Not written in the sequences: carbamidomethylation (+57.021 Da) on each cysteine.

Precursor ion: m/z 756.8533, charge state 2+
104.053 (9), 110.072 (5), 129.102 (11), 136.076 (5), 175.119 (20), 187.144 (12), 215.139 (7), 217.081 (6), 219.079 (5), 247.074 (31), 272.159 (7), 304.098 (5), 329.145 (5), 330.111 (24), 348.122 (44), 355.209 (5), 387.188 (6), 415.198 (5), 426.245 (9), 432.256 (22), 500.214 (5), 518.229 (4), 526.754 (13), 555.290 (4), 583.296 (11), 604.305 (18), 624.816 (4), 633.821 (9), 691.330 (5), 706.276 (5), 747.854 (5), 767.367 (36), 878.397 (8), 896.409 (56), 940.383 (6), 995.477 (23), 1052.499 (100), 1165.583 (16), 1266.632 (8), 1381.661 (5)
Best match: MDTLGVEYGDKER
Probability: 99%
Alternative assignments: none in contention
Elemental formula: C63H101N17O24S
Error: -0.4 ppm
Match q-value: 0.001
Measured neutral mass: 1511.692 Da
Termini: one end was not made by the enzyme
Residues whose order the peaks leave open: G9-D10, K11-E12
Assignments:
1052.499,y9
896.409,y7
348.122,b3
767.367,y6
247.074,b2
330.111,b3-H2O
995.477,y8
432.256,y3
175.119,y1
604.305,y5
1165.583,y10
526.754,y9^2
187.144,int(TL-CO)
583.296,y10^2
633.821,y11^2
104.053,Imm-M
878.397,y7-H2O
1266.632,y11
215.139,int(TL)
272.159,int(TLG)
387.188,int(DTLG)
217.081,int(DT)
691.330,y12^2
219.079,a2
747.854,prec-H2O^2
136.076,Imm-Y
1381.661,y12
500.214,b5-H2O
518.229,b5
624.816,y11-H2O^2

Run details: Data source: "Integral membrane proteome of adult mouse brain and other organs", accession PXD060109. The sample was prepared from Mus musculus. Sample details: genotype: wild type; material: forebrain; extract: integral membrane fraction (carbonate-extracted); time: adult. Proteolysis: trypsin.